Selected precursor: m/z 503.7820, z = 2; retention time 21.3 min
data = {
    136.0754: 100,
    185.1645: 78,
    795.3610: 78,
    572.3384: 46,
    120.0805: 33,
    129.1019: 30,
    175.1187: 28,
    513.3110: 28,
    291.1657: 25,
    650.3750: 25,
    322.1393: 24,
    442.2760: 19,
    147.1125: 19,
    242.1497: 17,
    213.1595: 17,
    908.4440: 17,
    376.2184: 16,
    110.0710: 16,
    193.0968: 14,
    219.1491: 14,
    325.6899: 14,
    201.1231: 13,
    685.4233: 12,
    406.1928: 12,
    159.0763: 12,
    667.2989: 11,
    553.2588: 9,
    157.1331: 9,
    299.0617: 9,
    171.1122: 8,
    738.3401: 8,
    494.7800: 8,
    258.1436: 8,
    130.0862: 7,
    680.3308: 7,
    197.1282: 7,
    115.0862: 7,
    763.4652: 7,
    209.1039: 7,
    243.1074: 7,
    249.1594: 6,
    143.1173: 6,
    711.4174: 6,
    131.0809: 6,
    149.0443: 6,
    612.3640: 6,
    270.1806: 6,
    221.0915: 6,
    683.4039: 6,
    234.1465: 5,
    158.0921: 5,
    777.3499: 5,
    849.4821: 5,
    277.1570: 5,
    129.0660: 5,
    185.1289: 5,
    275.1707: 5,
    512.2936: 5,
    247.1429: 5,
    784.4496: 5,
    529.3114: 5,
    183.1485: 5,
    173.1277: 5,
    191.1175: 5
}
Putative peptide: TGYLPVTQK (99%)
Monoisotopic mass: 1005.5495 Da | Share of listed intensity explained: 31% | Measured neutral mass: 1005.549 Da
Assigned peaks: 129.1019 is y1-H2O | 130.0862 is y1-NH3 | 131.0809 is a2 | 136.0754 is imm. Y | 147.1125 is y1 | 159.0763 is b2 | 258.1436 is y2-NH3 | 275.1707 is y2 | 322.1393 is b3 | 376.2184 is y3 | 494.7800 is precursor-H2O^2 | 572.3384 is y5 | 685.4233 is y6

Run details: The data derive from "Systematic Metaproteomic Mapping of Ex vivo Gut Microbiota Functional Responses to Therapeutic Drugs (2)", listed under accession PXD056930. The sample: organism: human gut metagenome; material: feces (ex vivo cultured gut microbiota). The enzyme used for digestion was trypsin. Spectra were recorded on Orbitrap Exploris 480 using HCD fragmentation.